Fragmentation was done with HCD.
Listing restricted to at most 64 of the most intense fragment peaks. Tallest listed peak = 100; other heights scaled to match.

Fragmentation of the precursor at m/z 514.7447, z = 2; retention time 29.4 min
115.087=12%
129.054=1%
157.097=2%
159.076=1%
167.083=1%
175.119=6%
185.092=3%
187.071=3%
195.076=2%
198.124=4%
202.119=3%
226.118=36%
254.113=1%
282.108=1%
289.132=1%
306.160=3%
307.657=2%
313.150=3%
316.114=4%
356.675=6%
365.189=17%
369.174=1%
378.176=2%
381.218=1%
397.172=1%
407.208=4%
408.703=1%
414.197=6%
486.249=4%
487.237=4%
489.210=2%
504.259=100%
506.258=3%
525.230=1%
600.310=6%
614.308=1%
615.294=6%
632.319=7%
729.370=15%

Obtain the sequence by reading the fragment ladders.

For precursor m/z 514.7447 and charge 2+: neutral mass 1027.475 Da.

y ladder from the C-terminus, baseline water + proton = 19.018:
y1 175.119: +156.101 = R
y2 306.160: +131.041 = M
y3 407.208: +101.048 = T
y4 504.259: +97.051 = P
y5 632.319: +128.060 = Q
y6 729.370: +97.051 = P
Final y -> MH+: 299.11 = a stretch of undetermined residues

In the b series, reading runs from the N-terminus and begins at a proton (1.007):
b 397.172: +396.165 = a stretch of undetermined residues
b 525.230: +128.058 = Q

What the steps support is [299.11 Da]PQPTMR; they leave the rest open.

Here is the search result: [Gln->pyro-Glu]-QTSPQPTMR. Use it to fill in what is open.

The gap of 299.11 is [Gln->pyro-Glu]-QTS, calculated 299.112.
Calculated mass 1027.476 Da; observed 1027.475 Da.

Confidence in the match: near certain, 99%
Peak annotations: {"175.119": "y(1)", "185.092": "a(2)", "195.076": "b(2)-H2O", "198.124": "internal PQ-CO", "226.118": "internal PQ", "282.108": "b(3)-H2O", "289.132": "y(2)-NH3", "306.160": "y(2)", "307.657": "y(5)-H2O++", "313.150": "internal SPQ", "356.675": "y(6)-NH3++", "365.189": "y(6)++", "369.174": "a(4)", "397.172": "b(4)", "407.208": "y(3)", "408.703": "y(7)++", "414.197": "internal TSPQ", "486.249": "y(4)-H2O", "487.237": "y(4)-NH3", "504.259": "y(4)", "525.230": "b(5)", "614.308": "y(5)-H2O", "615.294": "y(5)-NH3", "632.319": "y(5)", "729.370": "y(6)"}